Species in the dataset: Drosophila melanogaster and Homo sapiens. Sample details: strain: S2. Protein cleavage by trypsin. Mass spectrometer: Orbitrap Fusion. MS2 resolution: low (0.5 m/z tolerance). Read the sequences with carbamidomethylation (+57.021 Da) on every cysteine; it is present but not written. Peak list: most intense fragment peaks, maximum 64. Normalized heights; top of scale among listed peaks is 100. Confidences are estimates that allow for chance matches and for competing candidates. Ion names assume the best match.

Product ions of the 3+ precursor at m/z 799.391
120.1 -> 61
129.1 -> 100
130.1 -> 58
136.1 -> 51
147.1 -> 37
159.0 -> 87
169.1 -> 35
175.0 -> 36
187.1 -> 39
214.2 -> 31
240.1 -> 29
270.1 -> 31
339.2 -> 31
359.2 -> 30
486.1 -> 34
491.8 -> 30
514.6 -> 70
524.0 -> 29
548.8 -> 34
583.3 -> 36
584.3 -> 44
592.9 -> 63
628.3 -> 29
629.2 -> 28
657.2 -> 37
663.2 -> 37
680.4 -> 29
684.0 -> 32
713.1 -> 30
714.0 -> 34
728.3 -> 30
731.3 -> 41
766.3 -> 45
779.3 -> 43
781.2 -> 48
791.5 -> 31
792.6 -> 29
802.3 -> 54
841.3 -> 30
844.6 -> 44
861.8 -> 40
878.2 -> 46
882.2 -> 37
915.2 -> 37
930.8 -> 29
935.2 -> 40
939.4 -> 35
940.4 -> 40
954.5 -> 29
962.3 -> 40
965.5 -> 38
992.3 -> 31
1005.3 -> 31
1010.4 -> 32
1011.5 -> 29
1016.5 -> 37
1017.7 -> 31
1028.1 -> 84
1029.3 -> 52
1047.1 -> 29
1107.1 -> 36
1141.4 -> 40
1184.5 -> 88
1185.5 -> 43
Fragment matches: 147.1 is y1+, 359.2 is y3+, 731.3 is y6+, 844.6 is y7+, 915.2 is y8+, 1016.5 is y9+, 1184.5 is y11+, 592.9 is y11++, 628.3 is y12++, 486.1 is b9++, 1028.1 is b10+, 1141.4 is b11+, 962.3 is b19++, 129.1 is y1-H2O+, 713.1 is y14++ or y6-H2O+, 1017.7 is y9+ 13C, 1029.3 is b10+ 13C, 1185.5 is y11+ 13C
Possible peptides: {"ETHTDDASNGLAPATALQEDLVK": "99%"}
Modified residues: none
Formula: C100H162N28O40
Theoretical neutral mass: 2395.1503 Da
Bonds covered: 11 of 22
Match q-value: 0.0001